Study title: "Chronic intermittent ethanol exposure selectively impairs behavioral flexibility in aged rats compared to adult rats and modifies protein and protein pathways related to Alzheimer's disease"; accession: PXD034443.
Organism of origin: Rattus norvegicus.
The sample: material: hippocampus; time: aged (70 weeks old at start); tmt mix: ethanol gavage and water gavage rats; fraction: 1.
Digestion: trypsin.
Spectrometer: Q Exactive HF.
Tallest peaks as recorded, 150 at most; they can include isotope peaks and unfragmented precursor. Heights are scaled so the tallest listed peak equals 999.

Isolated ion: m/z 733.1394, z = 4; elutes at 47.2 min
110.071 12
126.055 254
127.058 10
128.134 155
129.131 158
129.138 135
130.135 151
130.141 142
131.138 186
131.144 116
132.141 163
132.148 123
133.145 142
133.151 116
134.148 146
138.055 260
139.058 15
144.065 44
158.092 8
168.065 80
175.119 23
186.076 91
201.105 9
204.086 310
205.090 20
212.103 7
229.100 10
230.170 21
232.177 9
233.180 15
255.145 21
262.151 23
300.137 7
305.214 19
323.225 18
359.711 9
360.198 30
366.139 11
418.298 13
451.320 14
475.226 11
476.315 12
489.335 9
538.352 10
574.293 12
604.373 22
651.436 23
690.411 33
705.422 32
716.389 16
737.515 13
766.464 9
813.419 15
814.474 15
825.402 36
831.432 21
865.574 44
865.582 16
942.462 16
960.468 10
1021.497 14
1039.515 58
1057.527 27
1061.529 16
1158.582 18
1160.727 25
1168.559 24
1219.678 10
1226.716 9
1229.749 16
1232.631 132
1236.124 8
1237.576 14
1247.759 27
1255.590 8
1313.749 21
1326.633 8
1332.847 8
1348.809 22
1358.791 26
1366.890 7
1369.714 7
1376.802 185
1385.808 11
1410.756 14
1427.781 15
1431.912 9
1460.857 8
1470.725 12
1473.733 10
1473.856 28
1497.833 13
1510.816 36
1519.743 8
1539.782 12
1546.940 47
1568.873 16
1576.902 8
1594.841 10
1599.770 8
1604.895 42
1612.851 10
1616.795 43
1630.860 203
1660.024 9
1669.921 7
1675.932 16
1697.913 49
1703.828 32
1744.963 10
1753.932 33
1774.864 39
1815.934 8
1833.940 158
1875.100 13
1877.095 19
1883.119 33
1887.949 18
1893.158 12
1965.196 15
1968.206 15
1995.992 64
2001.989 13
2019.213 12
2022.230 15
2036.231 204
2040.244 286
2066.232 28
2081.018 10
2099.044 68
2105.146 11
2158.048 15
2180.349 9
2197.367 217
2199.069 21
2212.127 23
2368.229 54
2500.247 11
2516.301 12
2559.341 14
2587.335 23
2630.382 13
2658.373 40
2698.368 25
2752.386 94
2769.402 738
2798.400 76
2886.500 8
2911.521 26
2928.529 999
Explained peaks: 128.134: reporter, 129.131: reporter, 129.138: reporter, 130.135: reporter, 130.141: reporter, 131.138: reporter, 131.144: reporter, 132.141: reporter, 132.148: reporter, 133.145: reporter, 133.151: reporter, 134.148: reporter, 158.092: y1-NH3, 175.119: y1, 255.145: y2-NH3, 305.214: intact tag, 359.711: b4++, 814.474: b5-NH3, 825.402: y8, 1061.529: y10-NH3, 1158.582: y11-NH3, 1226.716: b9, 1232.631: y12, 1313.749: b10, 1369.714: b25-NH3++, 1497.833: b12, 1519.743: y15, 1568.873: b13, 1599.770: y16-NH3, 1616.795: y16, 1669.921: a14, 1697.913: b14, 1703.828: y17, 1774.864: y18, 1887.949: y19, 2001.989: y20, 2081.018: y21-H2O, 2099.044: y21, 2105.146: b18, 2212.127: y22, 2368.229: y23, 2516.301: b22, 2559.341: a23, 2587.335: b23, 2630.382: a24, 2658.373: b24
Shortlist:
  [TMTpro]-AADRLPNLASPSAEGPPRPC[Carbamidomethyl]PGAAPR: good
Mods: a TMTpro tag on the N-terminus and carbamidomethylation on C20
Chemical formula: C119[13C]7H206N38[15N]2O38S
Precursor error: -1.0 ppm
Share of listed intensity explained: 31%
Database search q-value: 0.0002
From protein: Target of myb1 homolog (Chicken) (Tom1, Q5XI21)
Protein positions: 453-478
Precursor neutral mass: 2928.528 Da
Order not fixed by the main ion series: A1-D3, G15-R18, P19-G22